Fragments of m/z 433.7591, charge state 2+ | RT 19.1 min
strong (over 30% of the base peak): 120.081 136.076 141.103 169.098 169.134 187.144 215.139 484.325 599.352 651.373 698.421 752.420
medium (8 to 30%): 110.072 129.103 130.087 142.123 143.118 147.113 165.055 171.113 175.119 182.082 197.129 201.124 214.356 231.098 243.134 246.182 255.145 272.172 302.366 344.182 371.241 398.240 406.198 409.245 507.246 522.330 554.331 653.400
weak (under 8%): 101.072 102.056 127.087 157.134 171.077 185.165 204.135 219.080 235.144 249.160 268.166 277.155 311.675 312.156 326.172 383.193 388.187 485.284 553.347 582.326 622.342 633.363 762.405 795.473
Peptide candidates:
* APVDIVPR: 0.99
PTMs: none
Calculated mass: 865.5022 Da
Precursor mass error: +1.7 ppm
Explained intensity: 33%
Backbone bonds with an ion: 7 of 7
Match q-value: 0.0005
Protein match: NADH-quinone oxidoreductase subunit C (nuoC, Q5ZRU0)
Taxon: Legionella pneumophila
Neutral mass: 865.504 Da
Assignments:
* 599.352 = y5
* 484.325 = y4
* 698.421 = y6
* 169.098 = b2
* 141.103 = a2
* 398.240 = y7^2
* 272.172 = y2
* 371.241 = y3
* 175.119 = y1
* 255.145 = y2-17
* 312.156 = internal PVD
* 383.193 = b4
* 582.326 = y5-17
* 268.166 = b3
* 795.473 = y7

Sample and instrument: The biological source of the sample is Legionella pneumophila. Digestion: trypsin. MS/MS on Q Exactive, fragmentation by HCD.